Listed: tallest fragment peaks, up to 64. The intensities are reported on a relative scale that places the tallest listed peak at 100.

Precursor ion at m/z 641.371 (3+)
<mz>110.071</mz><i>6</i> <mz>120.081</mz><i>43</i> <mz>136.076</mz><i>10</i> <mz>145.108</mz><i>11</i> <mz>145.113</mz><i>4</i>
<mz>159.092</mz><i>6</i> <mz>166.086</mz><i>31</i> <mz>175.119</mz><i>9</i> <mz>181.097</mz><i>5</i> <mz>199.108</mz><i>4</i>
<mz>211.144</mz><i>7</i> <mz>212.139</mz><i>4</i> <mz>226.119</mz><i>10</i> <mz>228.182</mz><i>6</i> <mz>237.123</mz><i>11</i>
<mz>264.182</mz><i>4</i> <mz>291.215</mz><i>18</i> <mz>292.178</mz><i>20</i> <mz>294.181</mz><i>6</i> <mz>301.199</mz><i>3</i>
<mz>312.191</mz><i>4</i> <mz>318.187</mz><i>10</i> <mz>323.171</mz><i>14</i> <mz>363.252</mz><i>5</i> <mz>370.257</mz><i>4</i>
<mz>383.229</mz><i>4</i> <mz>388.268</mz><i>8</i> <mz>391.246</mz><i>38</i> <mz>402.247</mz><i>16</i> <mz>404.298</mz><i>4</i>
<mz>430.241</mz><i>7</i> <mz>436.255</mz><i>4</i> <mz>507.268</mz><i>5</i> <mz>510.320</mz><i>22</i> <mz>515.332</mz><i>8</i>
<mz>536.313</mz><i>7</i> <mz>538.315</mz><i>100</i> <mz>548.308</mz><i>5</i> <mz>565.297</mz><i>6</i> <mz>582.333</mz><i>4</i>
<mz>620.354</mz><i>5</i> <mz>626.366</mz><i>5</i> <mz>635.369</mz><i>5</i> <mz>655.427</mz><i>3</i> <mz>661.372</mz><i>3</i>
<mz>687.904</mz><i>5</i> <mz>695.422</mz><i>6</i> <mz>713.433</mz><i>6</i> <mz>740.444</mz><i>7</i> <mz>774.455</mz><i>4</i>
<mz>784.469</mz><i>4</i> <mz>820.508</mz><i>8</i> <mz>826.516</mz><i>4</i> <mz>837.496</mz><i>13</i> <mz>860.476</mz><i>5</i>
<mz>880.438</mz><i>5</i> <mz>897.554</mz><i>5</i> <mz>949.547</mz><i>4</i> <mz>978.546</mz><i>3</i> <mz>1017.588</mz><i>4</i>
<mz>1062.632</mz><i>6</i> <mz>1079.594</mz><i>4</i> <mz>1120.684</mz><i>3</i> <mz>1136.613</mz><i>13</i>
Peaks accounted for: 538.315 is b3; 120.081 is immonium F; 391.246 is b2; 166.086 is y1; 510.320 is a3; 292.178 is b1; 402.247 is y6-17^2; 323.171 is internal PPQ; 837.496 is internal PPQLEK[iTRAQ4plex]; 145.108 is whole tag; 237.123 is y2; 226.119 is internal PQ; 820.508 is y6; 515.332 is internal LEK[iTRAQ4plex]; 740.444 is internal PQLEK[iTRAQ4plex]; 294.181 is internal PTL-18; 1062.632 is y8; 565.297 is internal PPQLE; 181.097 is internal PT-18; 548.308 is y5; 635.369 is b4; 860.476 is b6; 363.252 is a2; 687.904 is b9^2; 312.191 is internal PTL; 383.229 is internal PTLA; 199.108 is internal PT; 436.255 is internal PPQL; 370.257 is internal K[iTRAQ4plex]P; 264.182 is a1; 949.547 is y7
Ranking: {"[iTRAQ4plex]-FVFPPQLEK[iTRAQ4plex]PTLAF": 0.99}
PTMs: an iTRAQ 4-plex tag on the N-terminus and an iTRAQ 4-plex tag on K9
Chemical formula: C90[13C]6H144N18[15N]2O21
Calculated mass: 1921.0957 Da
Intensity explained: 69%
Backbone bonds with an ion: 10 of 13
Measured neutral mass: 1921.091 Da
Stretches of unproven order: P5-Q6, P10-L12

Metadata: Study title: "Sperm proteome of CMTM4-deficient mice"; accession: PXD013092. Sampled organism(s): Mus musculus. Experimental condition: material: sperm; itraq mix: Cmtm4 knockout and wild type. Digested with trypsin. Mass spectrometer: Q Exactive.